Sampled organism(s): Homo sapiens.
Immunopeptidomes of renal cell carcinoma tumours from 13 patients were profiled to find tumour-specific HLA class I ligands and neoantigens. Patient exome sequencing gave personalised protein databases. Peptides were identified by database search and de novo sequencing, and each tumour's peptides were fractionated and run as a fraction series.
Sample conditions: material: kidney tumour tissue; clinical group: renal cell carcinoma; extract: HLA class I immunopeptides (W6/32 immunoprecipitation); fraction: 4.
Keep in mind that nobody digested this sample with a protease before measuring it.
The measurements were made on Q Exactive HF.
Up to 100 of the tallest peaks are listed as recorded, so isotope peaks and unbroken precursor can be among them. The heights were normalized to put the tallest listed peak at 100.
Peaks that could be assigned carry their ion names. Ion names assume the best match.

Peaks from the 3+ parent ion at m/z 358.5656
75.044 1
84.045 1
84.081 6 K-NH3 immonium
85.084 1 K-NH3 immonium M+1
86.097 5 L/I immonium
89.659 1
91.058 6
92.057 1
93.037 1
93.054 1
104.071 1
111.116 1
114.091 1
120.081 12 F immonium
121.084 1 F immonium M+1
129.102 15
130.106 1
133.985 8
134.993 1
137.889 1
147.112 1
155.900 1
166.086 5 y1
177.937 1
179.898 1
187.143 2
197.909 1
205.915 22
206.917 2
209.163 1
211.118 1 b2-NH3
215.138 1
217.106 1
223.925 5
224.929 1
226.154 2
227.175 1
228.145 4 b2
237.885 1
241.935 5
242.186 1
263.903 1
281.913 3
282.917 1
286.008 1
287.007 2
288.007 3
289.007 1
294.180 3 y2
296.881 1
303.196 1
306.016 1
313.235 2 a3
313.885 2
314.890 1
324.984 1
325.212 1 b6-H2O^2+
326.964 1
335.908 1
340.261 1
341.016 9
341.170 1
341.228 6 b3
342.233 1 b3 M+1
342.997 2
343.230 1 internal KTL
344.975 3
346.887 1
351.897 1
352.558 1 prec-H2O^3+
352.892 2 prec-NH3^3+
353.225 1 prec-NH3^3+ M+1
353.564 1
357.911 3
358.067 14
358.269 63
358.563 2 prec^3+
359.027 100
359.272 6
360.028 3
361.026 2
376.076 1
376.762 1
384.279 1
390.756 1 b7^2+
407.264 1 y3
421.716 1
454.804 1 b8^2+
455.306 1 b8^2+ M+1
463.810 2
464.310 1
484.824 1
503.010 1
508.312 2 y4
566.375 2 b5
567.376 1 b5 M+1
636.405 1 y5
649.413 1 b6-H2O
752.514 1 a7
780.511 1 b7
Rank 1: ARIPKTLKF (99%)
Molecular formula: C51H88N14O11; Monoisotopic mass: 1072.6757 Da; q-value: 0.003; From protein: Tumor necrosis factor receptor superfamily member 10C (TNFRSF10C, O14798); Location: 2-10; Organism: Homo sapiens; Residues the ladder does not order: A1-R2